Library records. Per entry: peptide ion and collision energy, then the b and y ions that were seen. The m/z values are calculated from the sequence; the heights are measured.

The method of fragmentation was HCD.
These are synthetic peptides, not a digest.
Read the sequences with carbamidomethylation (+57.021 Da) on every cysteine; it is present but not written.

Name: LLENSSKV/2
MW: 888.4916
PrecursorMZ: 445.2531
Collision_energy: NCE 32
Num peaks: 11
118.0863 8 y(1)
227.1754 38 b(2)
246.1812 33 y(2)
333.2133 19 y(3)
356.2180 3 b(3)
388.7111 3 y(7) 2+
420.2453 22 y(4)
534.2882 34 y(5)
663.3308 100 y(6)
772.4199 2 b(7)
776.4149 52 y(7)

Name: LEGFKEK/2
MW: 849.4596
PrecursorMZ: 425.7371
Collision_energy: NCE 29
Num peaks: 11
147.1128 12 y(1)
243.1339 36 b(2)
276.1554 10 y(2)
300.1554 4 b(3)
304.6738 4 y(5) 2+
369.1951 3 y(6) 2+
404.2504 16 y(3)
551.3188 5 y(4)
608.3402 100 y(5)
704.3614 3 b(6)
737.3828 52 y(6)

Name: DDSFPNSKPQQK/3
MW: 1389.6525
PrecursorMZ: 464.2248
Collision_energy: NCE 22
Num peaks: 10
231.0612 17 b(2)
318.0932 4 b(3)
415.2299 2 y(7) 2+
463.7563 100 y(8) 2+
500.2827 4 y(4)
537.2905 18 y(9) 2+
580.8066 53 y(10) 2+
638.3200 4 y(11) 2+
715.4097 1 y(6)
926.5054 2 y(8)

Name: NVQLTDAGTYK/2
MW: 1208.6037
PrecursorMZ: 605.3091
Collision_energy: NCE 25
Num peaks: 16
147.1128 4 y(1)
214.1186 73 b(2)
310.1761 6 y(2)
342.1772 53 b(3)
378.1821 6 y(7) 2+
411.2238 3 y(3)
455.2613 13 b(4)
468.2453 11 y(4)
498.7535 22 y(9) 2+
539.2824 22 y(5)
548.2877 8 y(10) 2+
556.3090 2 b(5)
654.3093 19 y(6)
755.3570 63 y(7)
868.4411 72 y(8)
996.4996 100 y(9)

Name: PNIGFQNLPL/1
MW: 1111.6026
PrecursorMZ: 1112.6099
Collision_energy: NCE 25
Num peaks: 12
212.1030 2 b(2)
229.1547 2 y(2)
325.1870 4 b(3)
382.2085 2 b(4)
529.2769 6 b(5)
584.3402 3 y(5)
657.3355 15 b(6)
731.4086 1 y(6)
771.3784 20 b(7)
884.4625 100 b(8)
901.5142 2 y(8)
981.5153 3 b(9)

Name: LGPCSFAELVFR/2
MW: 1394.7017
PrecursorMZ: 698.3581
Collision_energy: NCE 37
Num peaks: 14
171.1128 3 b(2)
175.1190 25 y(1)
268.1656 3 b(3)
322.1874 21 y(2)
421.2558 14 y(3)
534.3398 25 y(4)
613.3054 10 y(10) 2+
663.3824 27 y(5)
734.4196 57 y(6)
881.4880 52 y(7)
968.5200 100 y(8)
1128.5507 58 y(9)
1225.6034 6 y(10)
1282.6249 9 y(11)